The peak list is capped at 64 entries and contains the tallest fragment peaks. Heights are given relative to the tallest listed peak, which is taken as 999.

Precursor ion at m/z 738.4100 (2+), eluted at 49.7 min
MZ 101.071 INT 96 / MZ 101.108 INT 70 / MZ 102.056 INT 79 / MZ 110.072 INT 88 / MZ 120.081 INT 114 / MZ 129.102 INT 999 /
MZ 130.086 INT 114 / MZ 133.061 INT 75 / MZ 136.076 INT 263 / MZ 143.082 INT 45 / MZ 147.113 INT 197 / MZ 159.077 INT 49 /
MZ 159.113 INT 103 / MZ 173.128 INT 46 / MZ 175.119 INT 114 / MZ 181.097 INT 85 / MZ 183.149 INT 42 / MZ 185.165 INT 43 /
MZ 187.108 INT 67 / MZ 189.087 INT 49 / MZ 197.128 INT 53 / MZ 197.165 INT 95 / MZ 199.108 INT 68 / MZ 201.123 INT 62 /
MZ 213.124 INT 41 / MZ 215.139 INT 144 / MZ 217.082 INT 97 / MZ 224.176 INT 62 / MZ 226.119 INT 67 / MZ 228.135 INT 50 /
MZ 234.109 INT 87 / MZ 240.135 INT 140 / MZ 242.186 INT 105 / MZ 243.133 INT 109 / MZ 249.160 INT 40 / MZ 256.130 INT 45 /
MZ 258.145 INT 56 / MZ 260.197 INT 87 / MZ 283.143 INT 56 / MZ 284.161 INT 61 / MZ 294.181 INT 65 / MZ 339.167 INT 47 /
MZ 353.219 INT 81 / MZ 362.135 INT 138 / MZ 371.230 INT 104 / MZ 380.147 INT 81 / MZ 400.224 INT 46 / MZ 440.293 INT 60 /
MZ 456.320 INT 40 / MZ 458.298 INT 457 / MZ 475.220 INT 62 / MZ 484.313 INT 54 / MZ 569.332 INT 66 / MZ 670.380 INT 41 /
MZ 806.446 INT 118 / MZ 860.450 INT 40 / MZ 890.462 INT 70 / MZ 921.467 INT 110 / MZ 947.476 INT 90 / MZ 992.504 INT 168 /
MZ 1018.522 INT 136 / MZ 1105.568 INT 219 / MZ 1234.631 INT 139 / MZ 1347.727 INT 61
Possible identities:
#1 KLELADGYQPTLK | almost certain, 99%
Chemical formula: C67H110N16O21
Monoisotopic mass: 1474.8031 Da
Explained intensity: 63%
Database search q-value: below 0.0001
Interpreted peaks: 129.102: y1-H2O, 458.298: y4, 136.076: immonium Y, 147.113: y1, 992.504: y9, 215.139: int. TL, 1234.631: y11, 1018.522: b9, 806.446: y7, 130.086: y1-NH3, 921.467: y8, 243.133: int. LE, 242.186: b2, 371.230: b3, 101.071: immonium Q, 260.197: y2, 181.097: int. PT-H2O, 353.219: b3-H2O, 102.056: immonium E, 890.462: b8, 101.108: a1, 199.108: int. PT, 226.119: int. QP, 569.332: y5-NH3, 224.176: b2-H2O, 1347.727: y12, 484.313: b4, 197.128: int. TL-H2O, 670.380: b6, 456.320: a4

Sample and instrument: The specimen is from Drosophila melanogaster. The peptides result from digestion with trypsin. Fragment spectra were generated by HCD and measured on Q Exactive.